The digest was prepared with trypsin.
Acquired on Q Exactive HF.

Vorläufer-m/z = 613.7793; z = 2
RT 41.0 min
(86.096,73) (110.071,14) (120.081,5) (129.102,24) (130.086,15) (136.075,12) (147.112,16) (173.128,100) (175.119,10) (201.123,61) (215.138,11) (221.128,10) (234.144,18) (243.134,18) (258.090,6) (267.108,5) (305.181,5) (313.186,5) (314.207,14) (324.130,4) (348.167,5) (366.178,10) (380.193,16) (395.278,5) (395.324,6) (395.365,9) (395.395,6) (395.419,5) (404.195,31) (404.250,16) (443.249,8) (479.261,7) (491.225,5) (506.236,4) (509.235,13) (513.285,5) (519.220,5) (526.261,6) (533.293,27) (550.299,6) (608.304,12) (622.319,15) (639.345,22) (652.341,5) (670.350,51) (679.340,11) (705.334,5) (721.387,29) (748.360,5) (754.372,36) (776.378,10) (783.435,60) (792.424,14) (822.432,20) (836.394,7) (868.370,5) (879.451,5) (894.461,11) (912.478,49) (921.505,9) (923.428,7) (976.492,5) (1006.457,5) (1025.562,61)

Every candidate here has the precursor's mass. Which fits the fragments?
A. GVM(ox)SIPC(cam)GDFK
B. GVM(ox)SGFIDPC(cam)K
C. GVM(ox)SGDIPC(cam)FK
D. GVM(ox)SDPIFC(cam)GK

B, sequence GVM(ox)SGFIDPC(cam)K. Matched b and y ion counts: 3 for A, 5 for B, 3 for C and 3 for D.

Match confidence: high, 99%
Fragment annotation: 147.11: y1+ | 404.20: y3+ | 519.22: y4+ | 836.39: y7+ | 923.43: y8+ | 130.09: y1-NH3+ | 1006.46: y9-CH4SO+ | 129.10: a2+ | 86.10: immonium L/I | 120.08: immonium F
Probable co-eluting peptide: SLLELHEVASK [z=2] - 201.12: b2+ | 234.14: y2+ | 305.18: y3+ | 314.21: b3+ | 404.25: y4+ | 443.25: b4+ | 533.29: y5+ | 670.35: y6+ | 783.44: y7+ | 822.43: b7+ | 912.48: y8+ | 921.51: b8+ | 1025.56: y9+